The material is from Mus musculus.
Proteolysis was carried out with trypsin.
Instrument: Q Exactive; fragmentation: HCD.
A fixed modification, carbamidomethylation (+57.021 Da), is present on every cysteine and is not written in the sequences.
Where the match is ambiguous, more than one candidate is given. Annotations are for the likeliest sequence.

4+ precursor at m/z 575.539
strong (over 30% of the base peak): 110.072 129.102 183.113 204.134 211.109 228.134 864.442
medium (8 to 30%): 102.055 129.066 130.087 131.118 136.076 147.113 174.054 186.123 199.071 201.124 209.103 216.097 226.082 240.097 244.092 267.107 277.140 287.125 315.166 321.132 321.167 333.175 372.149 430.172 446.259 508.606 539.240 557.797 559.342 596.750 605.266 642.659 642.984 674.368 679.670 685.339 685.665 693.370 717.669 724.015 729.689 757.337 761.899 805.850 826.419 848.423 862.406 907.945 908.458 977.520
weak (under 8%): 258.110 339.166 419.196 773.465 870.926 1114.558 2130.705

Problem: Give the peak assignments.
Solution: 147.113 is y(1), 204.134 is y(2), 333.175 is y(3), 446.259 is y(4), 559.342 is y(5), 674.368 is y(6), 864.442 is y(7), 977.520 is y(8), 557.797 is y(9)^2+, 693.370 is y(12)^2+, 761.899 is y(13)^2+, 826.419 is y(14)^2+, 907.945 is y(15)^2+, 228.134 is b(2), 129.102 is y(1)-H2O, 130.087 is y(1)-NH3, 186.123 is y(2)-H2O, 315.166 is y(3)-H2O, 211.109 is b(2)-NH3, 339.166 is b(3)-H2O, 183.113 is int(SI-H2O), 201.124 is int(SI), 209.103 is int(HA), 216.097 is int(NE-CO), 226.082 is int(NE-H2O), 244.092 is int(NE), 267.107 is int(EH), 372.149 is int(NEQ), 430.172 is int(YEH), 102.055 is imm(E), 110.072 is imm(H), 136.076 is imm(Y)

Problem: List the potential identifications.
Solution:
1. LNEQYEHASIHLW[Trp->Kynurenin]DLLEGK | probable

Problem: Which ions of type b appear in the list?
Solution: b2.

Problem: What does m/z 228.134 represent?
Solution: The peak at m/z 228.134 is the ion b(2), which here means the first 2 residues (LN), charge 1+.

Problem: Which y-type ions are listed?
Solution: y1, y2, y3, y4, y5, y6, y7, y8, y9, y12, y13, y14 and y15.